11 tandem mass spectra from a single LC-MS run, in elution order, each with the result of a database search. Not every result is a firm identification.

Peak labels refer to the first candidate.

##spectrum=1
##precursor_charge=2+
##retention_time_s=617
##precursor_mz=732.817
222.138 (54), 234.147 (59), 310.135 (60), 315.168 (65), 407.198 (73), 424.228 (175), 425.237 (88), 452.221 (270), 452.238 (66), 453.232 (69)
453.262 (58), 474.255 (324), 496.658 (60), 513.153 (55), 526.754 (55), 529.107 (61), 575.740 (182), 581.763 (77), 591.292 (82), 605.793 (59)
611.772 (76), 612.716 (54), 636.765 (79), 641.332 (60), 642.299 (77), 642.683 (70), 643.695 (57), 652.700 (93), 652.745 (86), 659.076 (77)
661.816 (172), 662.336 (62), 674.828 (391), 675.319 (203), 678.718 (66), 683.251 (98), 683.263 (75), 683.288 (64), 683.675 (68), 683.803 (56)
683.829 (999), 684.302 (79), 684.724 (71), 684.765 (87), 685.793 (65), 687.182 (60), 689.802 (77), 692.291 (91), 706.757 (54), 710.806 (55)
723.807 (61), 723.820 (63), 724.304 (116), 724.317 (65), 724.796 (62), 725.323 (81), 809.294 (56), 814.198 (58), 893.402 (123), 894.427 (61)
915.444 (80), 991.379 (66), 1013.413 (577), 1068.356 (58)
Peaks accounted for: y4 at 474.255, y6 +TS at 662.336, y9 +PS(ph)S at 1013.413, y10²⁺ +H at 575.740, b3 +SVQ at 315.168, b4 +H at 452.221, b9 at 991.379, y9-H3PO4 at 915.444, y10-H3PO4²⁺ at 526.754, b9-H3PO4 at 893.402, a4 at 424.228, prec-H3PO4²⁺ at 683.829, prec-H2O²⁺ at 723.820, prec-NH3²⁺ at 724.304, prec-H2O²⁺ M+1 at 724.317
Possible peptides:
1. SVQHPS(ph)STSPTEK | 20%
2. SVQHPSS(ph)TSPTEK | 15%
3. SVQHPSSTS(ph)PTEK | 5%
The peaks do not settle the modification site.

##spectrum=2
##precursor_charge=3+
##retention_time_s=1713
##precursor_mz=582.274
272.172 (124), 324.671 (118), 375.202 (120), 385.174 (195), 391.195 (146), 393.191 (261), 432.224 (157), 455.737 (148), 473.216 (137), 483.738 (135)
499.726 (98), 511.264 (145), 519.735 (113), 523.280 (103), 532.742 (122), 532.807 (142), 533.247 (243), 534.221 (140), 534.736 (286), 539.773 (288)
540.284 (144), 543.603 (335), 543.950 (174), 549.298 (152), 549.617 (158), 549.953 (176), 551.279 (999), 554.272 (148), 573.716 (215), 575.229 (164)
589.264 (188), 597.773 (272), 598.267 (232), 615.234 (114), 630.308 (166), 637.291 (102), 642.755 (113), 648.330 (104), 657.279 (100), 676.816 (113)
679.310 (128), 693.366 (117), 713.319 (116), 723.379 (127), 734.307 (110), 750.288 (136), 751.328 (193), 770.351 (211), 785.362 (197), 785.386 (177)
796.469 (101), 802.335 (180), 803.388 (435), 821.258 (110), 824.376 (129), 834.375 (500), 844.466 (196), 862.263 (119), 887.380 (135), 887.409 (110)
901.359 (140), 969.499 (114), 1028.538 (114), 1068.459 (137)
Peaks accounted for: no assignments
Possible peptides: no reliable match

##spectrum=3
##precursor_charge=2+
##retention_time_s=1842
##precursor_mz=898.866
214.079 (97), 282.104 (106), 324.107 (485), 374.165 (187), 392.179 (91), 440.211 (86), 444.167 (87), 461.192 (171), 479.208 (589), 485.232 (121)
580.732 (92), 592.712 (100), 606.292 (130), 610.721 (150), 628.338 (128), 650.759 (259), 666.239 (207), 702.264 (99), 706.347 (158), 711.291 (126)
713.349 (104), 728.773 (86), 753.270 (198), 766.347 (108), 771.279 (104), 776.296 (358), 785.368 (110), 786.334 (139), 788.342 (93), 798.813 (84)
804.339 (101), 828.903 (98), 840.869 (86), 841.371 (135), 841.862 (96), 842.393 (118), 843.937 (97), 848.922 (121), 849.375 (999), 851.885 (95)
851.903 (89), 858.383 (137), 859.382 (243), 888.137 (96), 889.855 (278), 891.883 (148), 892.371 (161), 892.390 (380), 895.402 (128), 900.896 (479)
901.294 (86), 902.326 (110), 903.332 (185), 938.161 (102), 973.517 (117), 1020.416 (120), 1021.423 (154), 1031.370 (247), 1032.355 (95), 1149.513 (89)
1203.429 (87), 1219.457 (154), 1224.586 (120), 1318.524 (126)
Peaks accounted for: y4 at 392.179, y5 +S at 479.208, y8 +STV at 766.347, y9 +E at 895.402, b6 at 771.279, b7 +M at 902.326, b8 +E at 1031.370, b10 +ST at 1219.457, b11 +V at 1318.524, y4-H2O at 374.165, y5-H2O at 461.192, b4-H3PO4 at 485.232, b5-H2O at 666.239, b6-H2O at 753.270, b7-H3PO4 at 804.339, b9-H3PO4 at 1020.416, b11-H2O²⁺ at 650.759, prec-H2O²⁺ at 889.855, b9-H3PO4 M+1 at 1021.423
Possible peptides:
1. RC(cam)S(ph)VTSMESTVSSGTQ | 95%
Matched intensity: 32%
From protein: Brefeldin A-inhibited guanine nucleotide-exchange protein 2 (ARFGEF2, Q9Y6D5)
Organism: Homo sapiens
Order not fixed by the main ion series: R1-S6, S9-T10, S13-Q16

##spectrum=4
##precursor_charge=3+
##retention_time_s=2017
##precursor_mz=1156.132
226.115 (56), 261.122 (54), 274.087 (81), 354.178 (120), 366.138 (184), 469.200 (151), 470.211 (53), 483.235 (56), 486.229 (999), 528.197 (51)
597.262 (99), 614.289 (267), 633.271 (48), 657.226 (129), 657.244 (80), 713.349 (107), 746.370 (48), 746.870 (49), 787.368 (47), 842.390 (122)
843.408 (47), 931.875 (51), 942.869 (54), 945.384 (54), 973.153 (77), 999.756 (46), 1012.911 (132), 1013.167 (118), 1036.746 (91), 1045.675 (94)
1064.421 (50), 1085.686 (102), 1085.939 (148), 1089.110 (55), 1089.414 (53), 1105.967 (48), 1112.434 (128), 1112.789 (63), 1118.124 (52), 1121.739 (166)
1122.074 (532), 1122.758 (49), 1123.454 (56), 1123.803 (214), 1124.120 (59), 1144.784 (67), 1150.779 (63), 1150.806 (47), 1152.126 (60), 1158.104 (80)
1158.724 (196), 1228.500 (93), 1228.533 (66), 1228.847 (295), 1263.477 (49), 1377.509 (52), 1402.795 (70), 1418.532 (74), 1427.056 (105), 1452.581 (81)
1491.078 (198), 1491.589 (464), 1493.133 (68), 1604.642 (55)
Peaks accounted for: y2 +QN at 261.122, y4 +PQ at 486.229, y5 +Q at 614.289, y6 +V at 713.349, y7 +E at 842.390, b19²⁺ at 1112.434, b24²⁺ at 1377.509, b25²⁺ +V at 1427.056, b26²⁺ +Q at 1491.078, y4-NH3 at 469.200, y5-NH3 at 597.262, b25-NH3²⁺ at 1418.532, prec-H3PO4³⁺ at 1123.454, int. QPQ at 354.178, b26²⁺ M+1 at 1491.589
Possible peptides:
1. YGTELNQGDM(ox)KPPSY(ph)DSDEGNETEVQPQQN | 25%
2. YGTELNQGDM(ox)KPPSYDS(ph)DEGNETEVQPQQN | 10%
3. YGTELNQGDM(ox)KPPS(ph)YDSDEGNETEVQPQQN | 10%
4. YGT(ph)ELNQGDM(ox)KPPSYDSDEGNETEVQPQQN | 10%
The peaks do not settle the modification site.

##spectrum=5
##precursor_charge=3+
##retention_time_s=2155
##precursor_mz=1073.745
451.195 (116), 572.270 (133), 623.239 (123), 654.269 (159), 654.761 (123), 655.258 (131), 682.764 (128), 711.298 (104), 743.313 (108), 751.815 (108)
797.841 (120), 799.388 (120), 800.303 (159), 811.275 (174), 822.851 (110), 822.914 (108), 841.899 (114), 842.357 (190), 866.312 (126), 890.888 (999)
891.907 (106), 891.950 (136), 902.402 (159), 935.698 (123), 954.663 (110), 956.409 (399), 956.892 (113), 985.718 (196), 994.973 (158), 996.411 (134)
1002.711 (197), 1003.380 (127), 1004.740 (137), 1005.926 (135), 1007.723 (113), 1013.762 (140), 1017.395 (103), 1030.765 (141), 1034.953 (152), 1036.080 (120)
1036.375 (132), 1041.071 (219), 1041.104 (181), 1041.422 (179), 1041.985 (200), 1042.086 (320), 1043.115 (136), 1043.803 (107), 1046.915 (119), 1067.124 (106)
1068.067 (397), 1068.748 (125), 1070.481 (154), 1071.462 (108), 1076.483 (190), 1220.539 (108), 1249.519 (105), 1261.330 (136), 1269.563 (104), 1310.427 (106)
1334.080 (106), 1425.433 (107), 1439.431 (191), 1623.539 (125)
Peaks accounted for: no assignments
Possible peptides: not identified

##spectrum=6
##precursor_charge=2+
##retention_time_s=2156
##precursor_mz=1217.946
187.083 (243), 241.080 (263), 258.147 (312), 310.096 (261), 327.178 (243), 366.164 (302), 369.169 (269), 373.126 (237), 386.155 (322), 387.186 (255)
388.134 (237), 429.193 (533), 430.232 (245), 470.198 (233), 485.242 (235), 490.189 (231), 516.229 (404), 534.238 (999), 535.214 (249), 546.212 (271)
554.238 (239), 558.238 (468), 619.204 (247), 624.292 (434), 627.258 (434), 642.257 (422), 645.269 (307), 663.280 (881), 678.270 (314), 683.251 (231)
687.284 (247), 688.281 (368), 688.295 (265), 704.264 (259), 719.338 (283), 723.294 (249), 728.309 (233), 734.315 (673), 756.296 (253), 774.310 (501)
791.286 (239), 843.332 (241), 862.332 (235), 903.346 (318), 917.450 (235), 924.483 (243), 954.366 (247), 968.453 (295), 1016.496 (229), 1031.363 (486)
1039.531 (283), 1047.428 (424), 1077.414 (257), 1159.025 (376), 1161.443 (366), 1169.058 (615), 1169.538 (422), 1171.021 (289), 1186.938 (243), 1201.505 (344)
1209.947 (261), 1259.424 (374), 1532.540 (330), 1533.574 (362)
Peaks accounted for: y4 at 534.238, y5 +E at 663.280, y6 +A at 734.315, y10 at 1259.424, y12 +SW at 1532.540, b4 at 429.193, b5 +E at 558.238, b6 +E at 687.284, b7 +S at 774.310, b8 +E at 903.346, y2-H2O at 258.147, y3-H2O at 387.186, y4-H2O at 516.229, y5-H2O at 645.269, y10-H3PO4 at 1161.443, b7-H2O at 756.296, int. EEE at 388.134, int. SESW at 490.189
Possible peptides:
1. ADLEEESESWDNS(ph)EAEEEEK | 90%
Matched intensity: 36%
From protein: Folliculin (FLCN, Q8NFG4)
Organism: Homo sapiens
Order not fixed by the main ion series: A1-E4, S9-W10, D11-E14, E17-K20

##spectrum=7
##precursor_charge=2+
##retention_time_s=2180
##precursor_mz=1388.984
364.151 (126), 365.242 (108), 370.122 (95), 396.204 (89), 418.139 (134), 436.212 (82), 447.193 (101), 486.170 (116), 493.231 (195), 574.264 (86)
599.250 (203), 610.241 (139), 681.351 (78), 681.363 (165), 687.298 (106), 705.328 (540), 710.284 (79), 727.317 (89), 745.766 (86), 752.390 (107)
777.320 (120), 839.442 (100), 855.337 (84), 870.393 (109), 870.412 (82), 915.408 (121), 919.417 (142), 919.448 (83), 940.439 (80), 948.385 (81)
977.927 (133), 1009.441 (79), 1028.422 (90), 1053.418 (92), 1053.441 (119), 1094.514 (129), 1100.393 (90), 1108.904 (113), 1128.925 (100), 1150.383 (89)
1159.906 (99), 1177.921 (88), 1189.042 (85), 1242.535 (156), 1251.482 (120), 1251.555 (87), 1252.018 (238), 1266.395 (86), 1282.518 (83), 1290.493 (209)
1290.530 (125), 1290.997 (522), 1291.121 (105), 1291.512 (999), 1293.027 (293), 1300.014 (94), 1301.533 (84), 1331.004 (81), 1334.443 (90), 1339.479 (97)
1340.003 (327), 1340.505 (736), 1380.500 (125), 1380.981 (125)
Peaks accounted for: y5 at 705.328, y7 +VD at 919.417, y19-H2O²⁺ at 1266.395, prec-H3PO4²⁺ at 1340.003, prec-NH3²⁺ at 1380.500, prec-H3PO4²⁺ M+1 at 1340.505
Possible peptides:
1. KVHPYEDS(ph)DS(ph)S(ph)EDEVDWQDTR | 15%
2. KVHPY(ph)EDSDS(ph)S(ph)EDEVDWQDTR | 10%
3. KVHPY(ph)EDS(ph)DSS(ph)EDEVDWQDTR | 10%
4. KVHPY(ph)EDS(ph)DS(ph)SEDEVDWQDTR | 10%
The peaks do not settle the modification site.

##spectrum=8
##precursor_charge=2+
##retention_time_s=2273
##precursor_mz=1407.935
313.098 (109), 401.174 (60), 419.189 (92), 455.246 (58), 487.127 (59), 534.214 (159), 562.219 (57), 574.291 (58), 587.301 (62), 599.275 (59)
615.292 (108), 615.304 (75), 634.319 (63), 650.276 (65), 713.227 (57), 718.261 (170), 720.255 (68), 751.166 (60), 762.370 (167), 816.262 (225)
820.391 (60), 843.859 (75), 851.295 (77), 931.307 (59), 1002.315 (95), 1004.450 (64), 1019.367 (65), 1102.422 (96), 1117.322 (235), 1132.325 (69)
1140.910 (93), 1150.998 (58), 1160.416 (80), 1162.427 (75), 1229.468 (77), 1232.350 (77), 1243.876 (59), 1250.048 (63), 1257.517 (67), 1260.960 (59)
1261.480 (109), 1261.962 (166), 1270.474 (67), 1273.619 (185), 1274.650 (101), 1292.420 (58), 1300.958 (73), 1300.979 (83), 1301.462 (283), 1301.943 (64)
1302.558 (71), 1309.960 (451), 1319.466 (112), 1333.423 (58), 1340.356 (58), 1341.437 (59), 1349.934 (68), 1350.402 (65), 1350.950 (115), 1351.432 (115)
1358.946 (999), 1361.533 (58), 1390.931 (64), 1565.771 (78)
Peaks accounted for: y3 +EDR at 419.189, y4 +D at 534.214, y8 at 1002.315, y9 +D at 1117.322, y10 +D at 1232.350, y22²⁺ at 1350.402, b5 at 615.304, b6 +F at 762.370, y3-H2O at 401.174, y6-H3PO4 at 718.261, y9-H3PO4 at 1019.367, y22-H3PO4²⁺ at 1301.462, y22-H2O²⁺ at 1341.437, b11-NH3 at 1270.474, b19-H2O²⁺ at 1132.325, a5 at 587.301, prec-H3PO4²⁺ at 1358.946
Possible peptides:
1. DKEEIFGS(ph)DADS(ph)EDDADS(ph)DDEDR | 80%

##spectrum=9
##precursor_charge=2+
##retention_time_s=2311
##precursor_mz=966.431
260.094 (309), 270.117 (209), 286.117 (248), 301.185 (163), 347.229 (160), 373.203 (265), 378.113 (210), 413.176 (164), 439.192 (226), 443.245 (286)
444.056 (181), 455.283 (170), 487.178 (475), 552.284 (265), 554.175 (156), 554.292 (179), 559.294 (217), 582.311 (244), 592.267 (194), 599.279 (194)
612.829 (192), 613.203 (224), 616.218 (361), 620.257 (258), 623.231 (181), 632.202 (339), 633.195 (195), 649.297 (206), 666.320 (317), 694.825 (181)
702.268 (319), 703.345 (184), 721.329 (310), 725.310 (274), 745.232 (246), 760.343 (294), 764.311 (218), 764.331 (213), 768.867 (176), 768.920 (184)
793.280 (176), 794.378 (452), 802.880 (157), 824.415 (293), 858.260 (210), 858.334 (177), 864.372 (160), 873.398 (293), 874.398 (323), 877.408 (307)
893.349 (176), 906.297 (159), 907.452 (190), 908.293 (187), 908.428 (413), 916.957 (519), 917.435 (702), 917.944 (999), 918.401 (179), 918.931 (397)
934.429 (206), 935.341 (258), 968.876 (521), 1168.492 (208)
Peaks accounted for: no assignments
Possible peptides: no peptide assigned

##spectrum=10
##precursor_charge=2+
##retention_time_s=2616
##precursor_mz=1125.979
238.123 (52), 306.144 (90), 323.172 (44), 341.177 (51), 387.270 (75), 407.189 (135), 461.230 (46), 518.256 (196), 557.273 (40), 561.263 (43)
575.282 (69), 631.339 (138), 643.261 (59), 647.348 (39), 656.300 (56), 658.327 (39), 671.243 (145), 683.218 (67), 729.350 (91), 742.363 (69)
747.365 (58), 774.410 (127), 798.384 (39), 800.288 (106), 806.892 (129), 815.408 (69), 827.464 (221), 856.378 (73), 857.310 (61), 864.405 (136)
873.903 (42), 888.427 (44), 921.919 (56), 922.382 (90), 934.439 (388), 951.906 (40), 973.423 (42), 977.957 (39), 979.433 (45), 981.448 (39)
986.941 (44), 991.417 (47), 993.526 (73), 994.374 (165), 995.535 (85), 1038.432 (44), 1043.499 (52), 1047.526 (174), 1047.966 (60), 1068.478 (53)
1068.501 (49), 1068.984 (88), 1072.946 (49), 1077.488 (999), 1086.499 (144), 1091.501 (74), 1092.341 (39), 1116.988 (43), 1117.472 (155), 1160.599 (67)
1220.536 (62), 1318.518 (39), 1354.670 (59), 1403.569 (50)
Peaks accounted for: y4 at 461.230, y5 +G at 518.256, y6 +L at 631.339, y8 +PV at 827.464, y10 +PS(ph) at 1091.501, y18²⁺ at 922.382, b3 +SAF at 306.144, b4 +T at 407.189, b6 +PA at 575.282, b8 +TA at 747.365, y10-H3PO4 at 993.526, b6-H2O at 557.273, b7-H2O at 658.327, b8-H2O at 729.350, prec-NH3²⁺ at 1116.988
Possible peptides:
1. SAFTPATATGSS(ph)PS(ph)PVLGQGEK at M+1 | 55%
2. SAFTPATATGS(ph)SPS(ph)PVLGQGEK at M+1 | 15%
3. SAFTPATAT(ph)GSSPS(ph)PVLGQGEK at M+1 | 15%
The peaks do not settle the modification site.
From protein: Intersectin-1 (ITSN1, Q15811)
Organism: Homo sapiens

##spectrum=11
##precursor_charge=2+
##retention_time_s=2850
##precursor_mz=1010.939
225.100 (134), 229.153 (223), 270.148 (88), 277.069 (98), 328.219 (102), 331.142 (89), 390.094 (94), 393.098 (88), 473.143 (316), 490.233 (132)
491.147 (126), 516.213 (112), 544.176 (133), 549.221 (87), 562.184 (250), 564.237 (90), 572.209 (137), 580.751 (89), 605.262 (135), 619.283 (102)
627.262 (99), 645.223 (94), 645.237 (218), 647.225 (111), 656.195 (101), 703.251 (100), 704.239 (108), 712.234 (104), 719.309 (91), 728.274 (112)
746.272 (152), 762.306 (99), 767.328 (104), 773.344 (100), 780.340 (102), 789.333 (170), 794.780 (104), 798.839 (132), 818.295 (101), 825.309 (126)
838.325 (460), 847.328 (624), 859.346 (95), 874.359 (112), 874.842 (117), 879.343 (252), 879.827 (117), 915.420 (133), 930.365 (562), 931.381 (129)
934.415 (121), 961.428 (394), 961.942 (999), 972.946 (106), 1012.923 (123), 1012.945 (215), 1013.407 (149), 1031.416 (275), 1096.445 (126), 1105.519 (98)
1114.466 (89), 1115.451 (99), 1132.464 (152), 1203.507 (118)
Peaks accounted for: y2 +PL at 229.153, y3 +V at 328.219, b5 at 703.251, b7 +NL at 930.365, b8 +T at 1031.416, b8²⁺ at 516.213, b9 +T at 1132.464, b10 +A at 1203.507, b14²⁺ at 847.328, b4-H3PO4 at 490.233, b5-H3PO4 at 605.262, b6-H3PO4 at 719.309, b8-H2O at 1013.407, b9-H2O at 1114.466, b9-NH3 at 1115.451, b10-H3PO4 at 1105.519, b14-H2O²⁺ at 838.325, prec-H3PO4²⁺ at 961.942
Possible peptides:
1. TRS(ph)YDNLTTAC(cam)DNTVPL | 95%
Matched intensity: 43%
From protein: Phosphatidylinositol-3,5-bisphosphate 3-phosphatase MTMR3 (MTMR3, Q13615)
Organism: Homo sapiens
Order not fixed by the main ion series: T1-D5, N6-L7, C11-T14, P16-L17

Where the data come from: The sample material stems from Homo sapiens. Proteogenomic study of adenocarcinoma of the esophagogastric junction (AEG), profiling the proteome and phosphoproteome of tumor tissues and paired normal adjacent tissues from 103 untreated patients. Tumor versus normal differences and proteomic subtypes of tumors were examined. Enzyme: trypsin. Source instrument: autoflex.